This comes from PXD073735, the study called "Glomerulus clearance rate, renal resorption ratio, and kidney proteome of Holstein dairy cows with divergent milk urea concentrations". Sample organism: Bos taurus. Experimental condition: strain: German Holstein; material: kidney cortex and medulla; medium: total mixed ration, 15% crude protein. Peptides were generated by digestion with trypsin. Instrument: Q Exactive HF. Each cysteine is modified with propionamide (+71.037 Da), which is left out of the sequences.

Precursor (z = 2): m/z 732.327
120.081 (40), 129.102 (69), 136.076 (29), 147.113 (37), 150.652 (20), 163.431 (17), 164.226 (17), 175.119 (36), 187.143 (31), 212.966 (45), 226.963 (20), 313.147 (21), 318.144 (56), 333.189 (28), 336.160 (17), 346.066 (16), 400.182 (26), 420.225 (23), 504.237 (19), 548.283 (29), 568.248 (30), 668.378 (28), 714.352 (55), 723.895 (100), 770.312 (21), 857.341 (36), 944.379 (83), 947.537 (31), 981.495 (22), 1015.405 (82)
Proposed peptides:
1) FSTIASSYEECR, probability 0.99
Modifications: only the fixed ones; Explained intensity: 37%; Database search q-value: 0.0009; From protein: Dipeptidyl peptidase 3 (DPP3, A0AAA9T7D8); Order not fixed by the main ion series: F1-T3, Y8-C11
Annotated peaks:
  120.081 F immonium
  136.076 Y immonium
  175.119 y1+
  318.144 b3-H2O+
  336.160 b3+
  770.312 y5+
  857.341 y6+
  944.379 y7+
  1015.405 y8+